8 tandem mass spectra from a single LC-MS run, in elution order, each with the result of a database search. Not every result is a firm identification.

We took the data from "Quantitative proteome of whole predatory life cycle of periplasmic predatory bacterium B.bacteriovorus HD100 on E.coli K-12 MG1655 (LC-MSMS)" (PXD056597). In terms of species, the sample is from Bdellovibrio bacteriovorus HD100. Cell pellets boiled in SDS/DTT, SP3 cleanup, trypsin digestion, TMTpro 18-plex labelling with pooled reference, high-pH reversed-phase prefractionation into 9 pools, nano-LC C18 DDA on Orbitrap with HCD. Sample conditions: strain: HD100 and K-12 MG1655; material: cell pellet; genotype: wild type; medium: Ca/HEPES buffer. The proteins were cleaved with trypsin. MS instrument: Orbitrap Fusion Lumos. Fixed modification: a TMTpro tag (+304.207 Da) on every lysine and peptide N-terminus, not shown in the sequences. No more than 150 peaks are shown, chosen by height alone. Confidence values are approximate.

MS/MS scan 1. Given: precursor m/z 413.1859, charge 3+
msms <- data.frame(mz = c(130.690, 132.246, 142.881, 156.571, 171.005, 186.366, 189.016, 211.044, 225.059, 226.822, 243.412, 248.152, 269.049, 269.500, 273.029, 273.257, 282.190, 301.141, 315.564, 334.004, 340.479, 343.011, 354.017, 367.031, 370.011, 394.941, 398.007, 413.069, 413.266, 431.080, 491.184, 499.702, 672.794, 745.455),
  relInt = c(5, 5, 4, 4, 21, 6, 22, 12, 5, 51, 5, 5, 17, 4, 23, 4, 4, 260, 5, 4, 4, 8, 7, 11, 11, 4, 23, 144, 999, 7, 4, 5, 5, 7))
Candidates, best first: unidentified

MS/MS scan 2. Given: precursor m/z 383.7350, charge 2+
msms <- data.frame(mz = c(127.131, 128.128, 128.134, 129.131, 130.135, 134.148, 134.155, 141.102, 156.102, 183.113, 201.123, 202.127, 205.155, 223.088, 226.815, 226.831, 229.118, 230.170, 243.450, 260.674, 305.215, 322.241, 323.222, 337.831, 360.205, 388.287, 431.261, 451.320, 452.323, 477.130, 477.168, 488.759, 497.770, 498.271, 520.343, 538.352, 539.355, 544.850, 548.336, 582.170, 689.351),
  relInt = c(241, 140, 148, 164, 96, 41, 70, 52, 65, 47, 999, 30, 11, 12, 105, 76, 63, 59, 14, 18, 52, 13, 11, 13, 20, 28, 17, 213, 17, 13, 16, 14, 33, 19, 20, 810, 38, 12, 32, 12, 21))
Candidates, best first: none found

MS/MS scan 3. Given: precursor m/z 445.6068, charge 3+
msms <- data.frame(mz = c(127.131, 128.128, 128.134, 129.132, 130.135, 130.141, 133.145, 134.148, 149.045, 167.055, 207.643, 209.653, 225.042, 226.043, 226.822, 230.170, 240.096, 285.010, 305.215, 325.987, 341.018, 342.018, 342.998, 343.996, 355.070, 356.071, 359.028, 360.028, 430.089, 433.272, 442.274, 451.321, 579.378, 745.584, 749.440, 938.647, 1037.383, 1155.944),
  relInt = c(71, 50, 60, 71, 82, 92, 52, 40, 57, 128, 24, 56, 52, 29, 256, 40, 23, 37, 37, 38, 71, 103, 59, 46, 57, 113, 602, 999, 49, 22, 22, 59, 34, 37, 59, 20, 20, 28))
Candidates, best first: unassigned

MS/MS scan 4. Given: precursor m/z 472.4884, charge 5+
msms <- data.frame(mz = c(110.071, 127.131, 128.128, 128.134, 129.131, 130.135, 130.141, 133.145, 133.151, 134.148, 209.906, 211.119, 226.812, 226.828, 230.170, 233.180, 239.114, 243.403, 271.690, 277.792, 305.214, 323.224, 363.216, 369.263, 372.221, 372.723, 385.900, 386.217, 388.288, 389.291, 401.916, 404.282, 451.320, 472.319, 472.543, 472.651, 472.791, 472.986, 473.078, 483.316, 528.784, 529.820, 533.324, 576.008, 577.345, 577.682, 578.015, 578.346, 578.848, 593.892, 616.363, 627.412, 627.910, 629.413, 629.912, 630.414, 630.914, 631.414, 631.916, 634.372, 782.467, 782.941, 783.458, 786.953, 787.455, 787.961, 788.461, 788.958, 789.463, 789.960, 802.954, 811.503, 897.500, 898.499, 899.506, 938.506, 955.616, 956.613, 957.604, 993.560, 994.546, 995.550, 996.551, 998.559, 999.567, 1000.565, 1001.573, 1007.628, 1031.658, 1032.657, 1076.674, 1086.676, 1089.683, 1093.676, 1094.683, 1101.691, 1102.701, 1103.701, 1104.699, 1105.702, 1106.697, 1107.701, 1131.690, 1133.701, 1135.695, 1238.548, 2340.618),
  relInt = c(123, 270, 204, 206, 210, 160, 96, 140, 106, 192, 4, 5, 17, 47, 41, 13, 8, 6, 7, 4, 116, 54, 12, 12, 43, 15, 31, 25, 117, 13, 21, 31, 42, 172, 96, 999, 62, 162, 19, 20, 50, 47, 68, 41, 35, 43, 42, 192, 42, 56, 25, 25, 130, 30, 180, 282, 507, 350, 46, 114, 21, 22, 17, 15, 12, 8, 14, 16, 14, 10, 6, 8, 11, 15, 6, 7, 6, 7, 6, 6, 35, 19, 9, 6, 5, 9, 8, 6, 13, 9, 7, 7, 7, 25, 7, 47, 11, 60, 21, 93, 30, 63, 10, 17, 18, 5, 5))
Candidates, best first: unidentified

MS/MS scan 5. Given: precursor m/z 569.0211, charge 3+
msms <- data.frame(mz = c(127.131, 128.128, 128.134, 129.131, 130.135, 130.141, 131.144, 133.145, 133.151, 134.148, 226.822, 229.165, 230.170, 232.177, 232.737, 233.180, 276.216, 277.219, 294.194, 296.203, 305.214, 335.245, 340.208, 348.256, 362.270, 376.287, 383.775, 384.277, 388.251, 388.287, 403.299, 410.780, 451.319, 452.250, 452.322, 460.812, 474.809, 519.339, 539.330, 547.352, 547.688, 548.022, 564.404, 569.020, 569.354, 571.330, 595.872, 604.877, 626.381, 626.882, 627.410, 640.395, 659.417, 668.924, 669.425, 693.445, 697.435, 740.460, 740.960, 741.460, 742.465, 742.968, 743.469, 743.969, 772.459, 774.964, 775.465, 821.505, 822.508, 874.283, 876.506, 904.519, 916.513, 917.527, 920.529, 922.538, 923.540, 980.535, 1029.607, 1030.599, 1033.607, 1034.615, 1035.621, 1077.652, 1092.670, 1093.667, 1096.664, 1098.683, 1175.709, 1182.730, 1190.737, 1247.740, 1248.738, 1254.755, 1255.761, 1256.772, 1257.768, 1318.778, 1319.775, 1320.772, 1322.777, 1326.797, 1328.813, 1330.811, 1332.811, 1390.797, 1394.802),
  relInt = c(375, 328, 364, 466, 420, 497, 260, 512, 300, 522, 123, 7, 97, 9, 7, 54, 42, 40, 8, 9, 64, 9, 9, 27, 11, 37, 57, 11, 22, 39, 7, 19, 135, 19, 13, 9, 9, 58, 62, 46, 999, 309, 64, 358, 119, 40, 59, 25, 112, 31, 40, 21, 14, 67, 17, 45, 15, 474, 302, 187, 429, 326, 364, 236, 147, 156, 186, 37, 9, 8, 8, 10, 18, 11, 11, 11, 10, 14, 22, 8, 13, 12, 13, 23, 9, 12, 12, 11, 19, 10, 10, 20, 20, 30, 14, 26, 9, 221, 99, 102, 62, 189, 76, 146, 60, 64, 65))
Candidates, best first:
1. M[+15.9949]KAEGLK (confidence 55%)
2. anything else (confidence 45%)
Fragment ions: 547.688 prec-CH4SO 3+; 134.148 reporter ion; 133.145 reporter ion; 130.141 reporter ion; 129.131 reporter ion; 130.135 reporter ion; 127.131 reporter ion; 128.134 reporter ion; 569.020 prec 3+; 128.128 reporter ion; 548.022 prec-CH4SO 3+ M+1; 133.151 reporter ion; 131.144 reporter ion; 451.319 y(1); 569.354 prec 3+ M+1; 564.404 y(2); 305.214 cleaved tag; 627.410 y(6) 2+; 571.330 b(5) 2+; 821.505 y(5); 1077.652 b(5)-CH4SO; 452.250 b(1); 452.322 y(1) M+1; 1190.737 b(6)-CH4SO; 822.508 y(5) M+1

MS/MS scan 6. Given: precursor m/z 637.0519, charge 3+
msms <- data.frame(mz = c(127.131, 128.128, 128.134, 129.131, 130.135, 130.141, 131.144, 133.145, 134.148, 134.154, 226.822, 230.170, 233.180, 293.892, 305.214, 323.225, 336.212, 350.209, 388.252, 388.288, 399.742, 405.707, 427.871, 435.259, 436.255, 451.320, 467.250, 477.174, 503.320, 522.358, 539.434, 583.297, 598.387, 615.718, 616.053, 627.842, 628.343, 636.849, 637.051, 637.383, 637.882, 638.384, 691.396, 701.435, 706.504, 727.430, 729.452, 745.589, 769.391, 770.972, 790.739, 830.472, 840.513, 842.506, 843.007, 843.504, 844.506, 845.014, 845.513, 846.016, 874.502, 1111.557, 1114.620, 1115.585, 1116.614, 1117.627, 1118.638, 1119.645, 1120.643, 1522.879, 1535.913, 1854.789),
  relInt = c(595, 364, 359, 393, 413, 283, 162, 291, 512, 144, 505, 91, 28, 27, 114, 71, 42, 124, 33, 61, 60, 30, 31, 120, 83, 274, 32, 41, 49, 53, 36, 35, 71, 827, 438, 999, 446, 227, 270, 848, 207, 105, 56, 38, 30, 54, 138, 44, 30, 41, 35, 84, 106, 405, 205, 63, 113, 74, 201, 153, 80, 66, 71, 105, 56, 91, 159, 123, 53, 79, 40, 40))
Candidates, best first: not identified

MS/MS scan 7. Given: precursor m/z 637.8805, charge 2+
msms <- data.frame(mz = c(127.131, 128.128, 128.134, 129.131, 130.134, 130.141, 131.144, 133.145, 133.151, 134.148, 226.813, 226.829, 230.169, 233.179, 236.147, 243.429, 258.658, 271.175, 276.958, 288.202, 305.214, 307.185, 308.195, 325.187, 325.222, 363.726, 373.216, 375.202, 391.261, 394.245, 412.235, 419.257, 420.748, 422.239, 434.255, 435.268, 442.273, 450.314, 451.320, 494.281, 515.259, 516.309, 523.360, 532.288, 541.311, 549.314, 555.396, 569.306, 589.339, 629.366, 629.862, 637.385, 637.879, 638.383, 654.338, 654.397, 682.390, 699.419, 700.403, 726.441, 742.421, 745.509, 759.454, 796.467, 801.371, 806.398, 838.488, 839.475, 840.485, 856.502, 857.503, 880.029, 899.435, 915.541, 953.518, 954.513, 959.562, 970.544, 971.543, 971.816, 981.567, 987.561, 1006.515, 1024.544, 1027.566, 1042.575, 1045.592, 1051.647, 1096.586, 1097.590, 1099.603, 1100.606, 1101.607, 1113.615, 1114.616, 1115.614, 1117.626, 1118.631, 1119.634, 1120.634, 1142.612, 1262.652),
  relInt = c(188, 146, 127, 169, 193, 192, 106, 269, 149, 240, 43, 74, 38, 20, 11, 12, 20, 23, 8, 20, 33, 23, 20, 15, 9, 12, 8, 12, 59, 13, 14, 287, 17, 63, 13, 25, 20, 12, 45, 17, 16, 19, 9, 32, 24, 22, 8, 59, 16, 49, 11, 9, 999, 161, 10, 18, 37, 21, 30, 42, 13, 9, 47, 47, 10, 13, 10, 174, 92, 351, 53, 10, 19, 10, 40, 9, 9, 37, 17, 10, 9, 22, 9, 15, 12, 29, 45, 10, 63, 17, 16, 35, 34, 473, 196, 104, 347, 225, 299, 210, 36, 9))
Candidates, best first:
1. NPPLNFLR (confidence 75%)
2. anything else (confidence 25%)
Fragment ions: 637.879 prec 2+; 856.502 y(7); 419.257 b(1); 133.145 reporter ion; 134.148 reporter ion; 130.134 reporter ion; 130.141 reporter ion; 127.131 reporter ion; 839.475 y(7)-NH3; 129.131 reporter ion; 638.383 prec 2+ M+1; 133.151 reporter ion; 128.128 reporter ion; 128.134 reporter ion; 131.144 reporter ion; 840.485 y(7)-NH3 M+1; 422.239 int. PPLN; 391.261 a(1); 569.306 int. PPLNF; 857.503 y(7) M+1; 629.366 prec-NH3 2+; 759.454 y(6); 726.441 b(4); 682.390 int. PPLNFL; 305.214 cleaved tag; 532.288 y(4)-NH3; 435.268 y(3); 271.175 y(2)-NH3; 987.561 b(6); 549.314 y(4); 288.202 y(2); 308.195 int. PPL; 516.309 b(2); 325.187 int. PLN; 742.421 y(6)-NH3; 375.202 int. LNF; 629.862 prec-NH3 2+ M+1; 959.562 a(6)

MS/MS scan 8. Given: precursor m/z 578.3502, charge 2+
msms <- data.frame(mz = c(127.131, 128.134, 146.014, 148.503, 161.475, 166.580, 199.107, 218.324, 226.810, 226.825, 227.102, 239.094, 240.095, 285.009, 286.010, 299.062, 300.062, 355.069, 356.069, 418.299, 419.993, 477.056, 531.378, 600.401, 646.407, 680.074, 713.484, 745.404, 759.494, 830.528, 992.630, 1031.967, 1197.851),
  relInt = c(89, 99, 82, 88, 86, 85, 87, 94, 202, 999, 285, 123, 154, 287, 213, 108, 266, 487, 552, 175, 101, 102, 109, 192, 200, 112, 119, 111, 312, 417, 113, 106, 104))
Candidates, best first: unassigned